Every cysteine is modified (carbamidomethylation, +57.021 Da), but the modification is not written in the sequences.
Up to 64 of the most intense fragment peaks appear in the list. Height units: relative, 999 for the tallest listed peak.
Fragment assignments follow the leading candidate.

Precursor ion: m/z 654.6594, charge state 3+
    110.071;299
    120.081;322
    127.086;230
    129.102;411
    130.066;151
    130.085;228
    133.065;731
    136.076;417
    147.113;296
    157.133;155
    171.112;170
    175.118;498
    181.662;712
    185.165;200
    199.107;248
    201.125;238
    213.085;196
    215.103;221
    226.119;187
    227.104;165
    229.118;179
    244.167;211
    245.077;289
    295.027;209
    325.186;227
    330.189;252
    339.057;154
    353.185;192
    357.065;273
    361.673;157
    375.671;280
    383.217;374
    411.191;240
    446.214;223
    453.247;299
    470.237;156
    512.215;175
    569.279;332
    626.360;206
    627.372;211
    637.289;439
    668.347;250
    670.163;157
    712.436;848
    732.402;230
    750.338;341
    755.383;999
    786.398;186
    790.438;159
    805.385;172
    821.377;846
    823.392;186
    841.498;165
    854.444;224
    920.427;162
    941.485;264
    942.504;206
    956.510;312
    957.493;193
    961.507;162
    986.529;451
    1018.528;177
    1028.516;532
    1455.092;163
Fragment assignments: H immonium = 110.071, y1 = 175.118, b7 2+ = 375.671, y3 = 383.217, b8 2+ = 411.191, y5 = 569.279, y6 = 668.347, b7 = 750.338, y7 = 755.383, b8 = 821.377, y8 = 854.444, y9 = 941.485, y10 = 1028.516
Proposed sequence: HANPCGIAISSVSVADAHR, 0.99
Modifications: only the fixed ones | Theoretical neutral mass: 1960.9537 Da | Mass error: +1.3 ppm | Matched intensity: 30% | Bonds covered: 10 of 18 | Species: Mycobacterium tuberculosis

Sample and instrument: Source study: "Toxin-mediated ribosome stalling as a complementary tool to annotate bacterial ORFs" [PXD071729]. The biological material was derived from Mycobacterium tuberculosis H37Rv. Enzyme: trypsin. Tandem mass spectra were obtained on Orbitrap Eclipse.